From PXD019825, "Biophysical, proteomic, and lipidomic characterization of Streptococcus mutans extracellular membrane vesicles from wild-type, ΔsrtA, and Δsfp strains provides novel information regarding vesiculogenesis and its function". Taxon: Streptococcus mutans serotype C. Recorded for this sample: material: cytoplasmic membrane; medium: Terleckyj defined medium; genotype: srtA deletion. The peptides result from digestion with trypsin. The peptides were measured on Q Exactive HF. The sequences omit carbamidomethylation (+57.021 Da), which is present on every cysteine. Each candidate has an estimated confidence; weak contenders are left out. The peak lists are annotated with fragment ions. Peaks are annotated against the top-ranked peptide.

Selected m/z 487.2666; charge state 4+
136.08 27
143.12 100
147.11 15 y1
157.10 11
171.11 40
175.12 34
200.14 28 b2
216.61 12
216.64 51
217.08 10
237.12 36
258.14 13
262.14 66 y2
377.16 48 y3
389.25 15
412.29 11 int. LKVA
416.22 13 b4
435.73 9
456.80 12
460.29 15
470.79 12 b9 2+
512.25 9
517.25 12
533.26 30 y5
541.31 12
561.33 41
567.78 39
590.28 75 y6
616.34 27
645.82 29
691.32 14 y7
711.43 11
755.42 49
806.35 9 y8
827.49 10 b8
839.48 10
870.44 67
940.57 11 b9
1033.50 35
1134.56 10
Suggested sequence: AKTDLKVAIVTDTGGVDDK
Assignment confidence: near certain, 99%
Elemental formula: C83H144N22O31
Theoretical neutral mass: 1945.0368 Da
Mass error: +0.3 ppm
Share of listed intensity explained: 32%
Cleavages seen: 11 of 18
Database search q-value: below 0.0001
Protein match: BMP family protein (lpp, Q4U3W7)
Residues: 32-50
Neutral mass: 1945.037 Da
Residues the ladder does not order: A1-K2, T3-D4, L5-A8, V10-T11, G15-V16